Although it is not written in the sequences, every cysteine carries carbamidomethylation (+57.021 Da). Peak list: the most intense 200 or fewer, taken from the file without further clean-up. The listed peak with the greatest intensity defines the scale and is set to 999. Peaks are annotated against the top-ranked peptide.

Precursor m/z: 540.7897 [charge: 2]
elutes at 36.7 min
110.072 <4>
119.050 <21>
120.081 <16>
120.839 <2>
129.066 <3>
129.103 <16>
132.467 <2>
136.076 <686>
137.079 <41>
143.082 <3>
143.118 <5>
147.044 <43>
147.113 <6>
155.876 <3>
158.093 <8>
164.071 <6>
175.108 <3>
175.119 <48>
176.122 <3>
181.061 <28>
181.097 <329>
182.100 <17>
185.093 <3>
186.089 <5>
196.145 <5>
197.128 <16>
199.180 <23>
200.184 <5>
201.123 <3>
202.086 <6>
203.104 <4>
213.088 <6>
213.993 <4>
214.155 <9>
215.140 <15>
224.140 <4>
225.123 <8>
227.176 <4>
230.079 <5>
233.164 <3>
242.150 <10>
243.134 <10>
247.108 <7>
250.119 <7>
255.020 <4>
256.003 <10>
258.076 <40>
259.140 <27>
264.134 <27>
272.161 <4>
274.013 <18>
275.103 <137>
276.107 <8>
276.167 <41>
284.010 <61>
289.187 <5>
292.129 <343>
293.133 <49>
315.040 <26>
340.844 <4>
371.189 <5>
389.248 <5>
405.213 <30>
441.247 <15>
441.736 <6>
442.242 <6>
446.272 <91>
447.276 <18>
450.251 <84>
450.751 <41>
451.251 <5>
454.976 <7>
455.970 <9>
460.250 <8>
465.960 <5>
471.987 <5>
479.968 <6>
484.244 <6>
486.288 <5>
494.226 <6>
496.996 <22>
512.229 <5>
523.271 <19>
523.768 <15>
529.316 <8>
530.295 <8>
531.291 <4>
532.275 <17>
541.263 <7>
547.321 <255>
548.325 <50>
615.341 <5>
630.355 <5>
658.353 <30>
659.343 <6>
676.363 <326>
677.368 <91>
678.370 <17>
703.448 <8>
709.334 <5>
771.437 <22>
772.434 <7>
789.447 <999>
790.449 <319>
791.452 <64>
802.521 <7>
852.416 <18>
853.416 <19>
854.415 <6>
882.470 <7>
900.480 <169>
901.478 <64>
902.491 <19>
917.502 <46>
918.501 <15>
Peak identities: 136.076 = imm Y | 137.079 = imm Y+i | 158.093 = y1-17 | 175.119 = y1 | 176.122 = y1+i | 197.128 = LT-18 internal | 214.155 = QL-28 internal | 215.140 = LT internal | 225.123 = LE-18 internal | 242.150 = QL internal | 243.134 = LE internal | 259.140 = y2-17 | 264.134 = a2 | 272.161 = TGL internal | 275.103 = b2-17 | 276.107 = b2-17+i | 276.167 = y2 | 292.129 = b2 | 293.133 = b2+i | 371.189 = QLE internal | 389.248 = y3 | 405.213 = b3 | 446.272 = y4 | 447.276 = y4+i | 450.251 = y8-18(2+) | 450.751 = y8-18(2+)+i | 451.251 = y8-18(2+)+2i | 530.295 = y5-17 | 532.275 = prec-17(2+) | 547.321 = y5 | 548.325 = y5+i | 658.353 = y6-18 | 676.363 = y6 | 677.368 = y6+i | 678.370 = y6+2i | 771.437 = y7-18 | 772.434 = y7-18+i | 789.447 = y7 | 790.449 = y7+i | 791.452 = y7+2i | 900.480 = y8-17 | 901.478 = y8-17+i | 917.502 = y8 | 918.501 = y8+i
Candidate sequences:
- YQLETGLTR (confidence 99%)
Mods: none
Molecular formula: C47H77N13O16
Monoisotopic mass: 1079.5611 Da
Error: +3.4 ppm
Bonds covered: 8 of 8
Protein match: Chondroitin sulfate N-acetylgalactosaminyltransferase 1 (CSGALNACT1, Q8TDX6)
Position in protein: 157-165
Precursor neutral mass: 1079.565 Da
Stretches of unproven order: none

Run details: The biological source of the sample is Homo sapiens. The data were collected using HCD fragmentation.